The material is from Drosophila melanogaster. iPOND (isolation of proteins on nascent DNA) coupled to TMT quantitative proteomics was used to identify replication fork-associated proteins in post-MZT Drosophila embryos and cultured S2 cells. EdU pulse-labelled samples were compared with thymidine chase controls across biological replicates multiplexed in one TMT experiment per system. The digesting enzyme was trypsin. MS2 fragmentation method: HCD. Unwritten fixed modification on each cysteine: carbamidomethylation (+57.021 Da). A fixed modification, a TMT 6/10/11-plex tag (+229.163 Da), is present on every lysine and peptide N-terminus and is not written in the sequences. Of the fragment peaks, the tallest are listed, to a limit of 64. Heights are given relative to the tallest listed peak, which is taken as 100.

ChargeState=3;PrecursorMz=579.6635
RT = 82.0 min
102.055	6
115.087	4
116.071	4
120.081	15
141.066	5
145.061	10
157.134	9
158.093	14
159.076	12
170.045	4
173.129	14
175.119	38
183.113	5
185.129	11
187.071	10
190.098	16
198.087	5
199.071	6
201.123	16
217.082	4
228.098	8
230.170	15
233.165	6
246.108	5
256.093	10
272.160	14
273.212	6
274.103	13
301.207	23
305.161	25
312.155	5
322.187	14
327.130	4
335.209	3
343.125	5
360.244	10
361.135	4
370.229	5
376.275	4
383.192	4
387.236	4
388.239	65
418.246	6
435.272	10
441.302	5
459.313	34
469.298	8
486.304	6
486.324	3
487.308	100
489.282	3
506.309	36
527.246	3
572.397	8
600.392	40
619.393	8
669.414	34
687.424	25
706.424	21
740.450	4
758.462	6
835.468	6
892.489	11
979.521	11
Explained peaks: 175.119 [y1 +R], 322.187 [y2 +F], 435.272 [y3 +I], 506.309 [y4 +A], 619.393 [y5 +I], 706.424 [y6 +S], 835.468 [y7 +E], 892.489 [y8 +G], 979.521 [y9 +S], 301.207 [b1 +A], 388.239 [b2 +S], 487.308 [b3 +V], 600.392 [b4 +I], 687.424 [b5 +S], 758.462 [b6 +A], 158.093 [y1-NH3], 305.161 [y2-NH3], 489.282 [y4-NH3], 370.229 [b2-H2O], 469.298 [b3-H2O], 669.414 [b5-H2O], 740.450 [b6-H2O], 273.212 [a1], 360.244 [a2], 459.313 [a3], 572.397 [a4], 141.066 [int(SA-H2O)], 145.061 [int(SG)], 157.134 [int(IA-CO)], 159.076 [int(SA)], 173.129 [int(IS-CO)], 183.113 [int(IS-H2O)], 185.129 [int(IA)], 187.071 [int(GE)], 199.071 [int(ES-H2O)], 201.123 [int(IS)], 217.082 [int(ES)], 228.098 [int(SAS-H2O)], 246.108 [int(SAS)], 256.093 [int(SGE-H2O)], 272.160 [int(ISA)], 274.103 [int(SGE)], 361.135 [int(SGES)], 102.055 [imm. E], 120.081 [imm. F], 230.170 [intact tag]
Candidate sequences:
#1 ASVISASGESIAIFR - 99%
Modified residues: only the fixed ones
Formula: C74[13C]4H130N19[15N]O24
Calculated monoisotopic mass: 1735.9671 Da
Mass error: +0.9 ppm
Backbone bonds with an ion: 14 of 14
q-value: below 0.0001
Neutral mass: 1735.969 Da
Order not fixed by the main ion series: none